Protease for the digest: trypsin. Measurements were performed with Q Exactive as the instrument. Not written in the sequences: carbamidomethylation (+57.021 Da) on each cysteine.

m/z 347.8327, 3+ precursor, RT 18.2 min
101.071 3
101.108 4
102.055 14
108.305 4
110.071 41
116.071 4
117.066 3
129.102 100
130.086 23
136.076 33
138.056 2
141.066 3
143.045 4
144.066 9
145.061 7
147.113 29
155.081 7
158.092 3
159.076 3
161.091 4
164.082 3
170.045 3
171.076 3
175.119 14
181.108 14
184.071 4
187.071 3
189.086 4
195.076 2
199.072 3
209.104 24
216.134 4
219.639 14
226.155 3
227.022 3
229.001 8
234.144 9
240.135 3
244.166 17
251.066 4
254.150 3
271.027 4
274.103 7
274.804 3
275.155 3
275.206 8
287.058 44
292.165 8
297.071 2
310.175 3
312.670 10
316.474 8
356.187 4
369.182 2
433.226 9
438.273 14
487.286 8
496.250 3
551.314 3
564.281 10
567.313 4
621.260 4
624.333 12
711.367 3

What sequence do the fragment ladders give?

From precursor m/z 347.8327 and charge 3+, the neutral mass comes to 1040.476 Da.

y series, read from the C-terminus, starting from water plus a proton (19.018):
y1 147.113: +128.095 = K
y2 275.206: +128.093 = K
y3 438.273: +163.067 = Y
y4 567.313: +129.040 = E
y5 624.333: +57.020 = G
y6 711.367: +87.034 = S
From: last y ion; to: whole peptide (MH+); difference: 330.12 = an unassigned stretch

The steps fix {330.12}SGEYKK, where a mass stands for residues that they leave open.

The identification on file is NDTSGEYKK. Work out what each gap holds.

The gap of 330.12 is NDT, calculated 330.118.
The peptide's calculated mass is 1040.477 Da.

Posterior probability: 0.99
Marked peaks: 147.11 y1 +K, 275.21 y2 +K, 438.27 y3 +Y, 219.64 y3++, 567.31 y4 +E, 624.33 y5 +G, 312.67 y5++, 711.37 y6 +S, 356.19 y6++, 129.10 y1-H2O, 130.09 y1-NH3, 275.16 y4-H2O++, 274.10 internal SGE, 101.11 Imm-K, 102.06 Imm-E, 136.08 Imm-Y